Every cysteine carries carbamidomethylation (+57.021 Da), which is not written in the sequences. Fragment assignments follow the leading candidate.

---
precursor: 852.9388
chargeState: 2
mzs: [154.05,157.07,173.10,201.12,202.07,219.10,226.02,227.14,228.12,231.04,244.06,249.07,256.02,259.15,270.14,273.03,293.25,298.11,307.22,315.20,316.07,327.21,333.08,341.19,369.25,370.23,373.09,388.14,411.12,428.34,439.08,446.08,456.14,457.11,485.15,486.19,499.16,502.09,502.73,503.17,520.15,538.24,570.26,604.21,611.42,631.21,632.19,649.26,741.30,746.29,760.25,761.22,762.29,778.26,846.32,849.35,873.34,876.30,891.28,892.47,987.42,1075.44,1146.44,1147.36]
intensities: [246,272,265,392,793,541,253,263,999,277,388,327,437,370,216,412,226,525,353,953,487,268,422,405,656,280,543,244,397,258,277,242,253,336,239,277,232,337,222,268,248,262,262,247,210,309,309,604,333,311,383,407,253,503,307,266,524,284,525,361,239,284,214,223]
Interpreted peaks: 219.10 (y2+ +SI) | 333.08 (y3+ +N) | 446.08 (y4+ +I) | 520.15 (b4+) | 649.26 (b5+ +E) | 778.26 (b6+ +E) | 891.28 (b7+ +I) | 1075.44 (b9+ +IA) | 1146.44 (b10+ +A) | 259.15 (b2-H2O+) | 388.14 (b3-H2O+) | 502.09 (b4-H2O+) | 631.21 (b5-H2O+) | 632.19 (b5-NH3+) | 760.25 (b6-H2O+) | 761.22 (b6-NH3+) | 873.34 (b7-H2O+) | 987.42 (b8-NH3+) | 249.07 (a2+) | 762.29 (b6-NH3+ iso1) | 892.47 (b7+ iso1)
Candidate peptides:
- EFENEEIIAAIINSI 99%
Modifications: none | Precursor error: +0.7 ppm | Intensity explained: 33% | Bonds covered: 9 of 14 | Neutral mass: 1703.863 Da | Order taken from the database: E1-N4, I8-A9, S14-I15

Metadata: Organism: Trichodesmium erythraeum IMS101. Recorded for this sample: strain: IMS101. enzyme=trypsin. Data were collected on Orbitrap Fusion. Fragment tolerance: 0.5 m/z.